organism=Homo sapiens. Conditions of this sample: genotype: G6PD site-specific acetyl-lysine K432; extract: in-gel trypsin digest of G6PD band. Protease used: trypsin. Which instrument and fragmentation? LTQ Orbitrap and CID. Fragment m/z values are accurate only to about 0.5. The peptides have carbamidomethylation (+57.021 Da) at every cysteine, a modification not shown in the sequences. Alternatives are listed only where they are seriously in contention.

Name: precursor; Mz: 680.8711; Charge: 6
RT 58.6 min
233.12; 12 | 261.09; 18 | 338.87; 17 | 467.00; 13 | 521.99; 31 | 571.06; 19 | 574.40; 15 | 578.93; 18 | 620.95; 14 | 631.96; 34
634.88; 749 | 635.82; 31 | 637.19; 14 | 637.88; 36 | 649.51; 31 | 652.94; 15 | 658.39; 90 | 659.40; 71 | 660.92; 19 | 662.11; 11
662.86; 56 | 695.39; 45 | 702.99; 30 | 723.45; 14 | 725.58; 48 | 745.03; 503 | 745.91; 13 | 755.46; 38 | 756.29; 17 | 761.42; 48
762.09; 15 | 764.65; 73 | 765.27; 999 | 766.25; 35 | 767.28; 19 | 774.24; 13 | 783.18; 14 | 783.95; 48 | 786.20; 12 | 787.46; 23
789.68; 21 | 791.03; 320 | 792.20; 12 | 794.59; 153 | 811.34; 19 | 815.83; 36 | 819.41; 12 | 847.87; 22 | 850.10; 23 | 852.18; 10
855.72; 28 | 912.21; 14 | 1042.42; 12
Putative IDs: {"IFTPLLHQIELEKPKPIPYIYGSRGPTEADELMKR": 0.90}
Elemental formula: C188H299N47O52S | Calculated mass: 4079.1918 Da | Protein's organism: Homo sapiens | Measured neutral mass: 4079.183 Da | Stretches of unproven order: I1-K15, P16-P18, Y19-R35
Fragment assignments: 658.39 = y5-H2O+, 662.86 = y17+++, 765.27 = y20+++, 791.03 = b20+++ or y6+, 794.59 = a7+